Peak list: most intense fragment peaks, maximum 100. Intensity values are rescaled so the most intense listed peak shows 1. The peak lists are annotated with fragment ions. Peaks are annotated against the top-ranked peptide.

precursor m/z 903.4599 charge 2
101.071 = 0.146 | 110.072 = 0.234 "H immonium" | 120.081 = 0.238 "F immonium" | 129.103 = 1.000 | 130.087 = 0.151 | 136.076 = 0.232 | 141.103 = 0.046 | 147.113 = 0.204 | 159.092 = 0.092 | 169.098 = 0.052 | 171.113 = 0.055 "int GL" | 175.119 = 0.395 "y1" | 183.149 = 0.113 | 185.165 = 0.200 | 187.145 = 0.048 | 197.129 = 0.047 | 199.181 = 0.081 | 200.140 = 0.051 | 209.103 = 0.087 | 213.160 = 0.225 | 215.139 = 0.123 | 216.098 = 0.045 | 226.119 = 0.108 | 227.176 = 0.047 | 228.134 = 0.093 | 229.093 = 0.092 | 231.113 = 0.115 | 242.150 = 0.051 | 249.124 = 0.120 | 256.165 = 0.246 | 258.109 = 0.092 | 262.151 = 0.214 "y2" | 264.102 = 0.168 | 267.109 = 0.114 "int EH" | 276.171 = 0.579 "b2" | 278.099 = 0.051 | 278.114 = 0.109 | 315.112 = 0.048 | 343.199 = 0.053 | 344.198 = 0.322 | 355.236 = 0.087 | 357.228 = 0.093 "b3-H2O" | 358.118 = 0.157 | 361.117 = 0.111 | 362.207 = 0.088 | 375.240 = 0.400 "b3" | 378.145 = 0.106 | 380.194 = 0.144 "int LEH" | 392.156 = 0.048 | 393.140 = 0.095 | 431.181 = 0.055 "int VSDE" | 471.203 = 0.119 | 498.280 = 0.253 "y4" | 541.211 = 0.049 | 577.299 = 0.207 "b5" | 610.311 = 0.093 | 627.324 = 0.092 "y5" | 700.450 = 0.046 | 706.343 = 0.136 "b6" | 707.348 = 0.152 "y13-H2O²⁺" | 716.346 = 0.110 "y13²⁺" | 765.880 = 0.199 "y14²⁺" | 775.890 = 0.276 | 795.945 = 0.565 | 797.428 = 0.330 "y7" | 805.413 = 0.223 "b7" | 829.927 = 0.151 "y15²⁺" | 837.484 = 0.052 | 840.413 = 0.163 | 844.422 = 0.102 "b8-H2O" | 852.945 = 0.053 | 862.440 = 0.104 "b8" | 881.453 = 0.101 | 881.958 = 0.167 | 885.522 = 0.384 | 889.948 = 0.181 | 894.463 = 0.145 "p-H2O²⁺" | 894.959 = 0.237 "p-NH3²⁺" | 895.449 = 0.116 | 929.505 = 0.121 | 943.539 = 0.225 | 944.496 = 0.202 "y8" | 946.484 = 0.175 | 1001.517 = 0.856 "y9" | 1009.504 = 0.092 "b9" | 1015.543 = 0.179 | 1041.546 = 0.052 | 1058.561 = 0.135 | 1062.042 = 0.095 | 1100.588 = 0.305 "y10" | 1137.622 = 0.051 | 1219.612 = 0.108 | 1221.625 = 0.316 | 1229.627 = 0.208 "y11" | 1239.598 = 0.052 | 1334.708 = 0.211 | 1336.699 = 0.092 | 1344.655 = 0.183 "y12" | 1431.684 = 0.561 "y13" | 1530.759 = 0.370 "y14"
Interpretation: FKVSDEVGFGLEHVSR (99%)
Modifications: none
Precursor error: -3.1 ppm
Intensity explained: 45%
Bonds covered: 13 of 15
Species: Homo sapiens
Observed mass: 1804.905 Da
Order taken from the database: G10-L11, H13-V14

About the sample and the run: The sample analysed here came from Homo sapiens. Sample conditions: material: kidney tissue; method: LC-MS/MS, Q Exactive HF. Cleavage enzyme: trypsin. Fragmentation mode: HCD.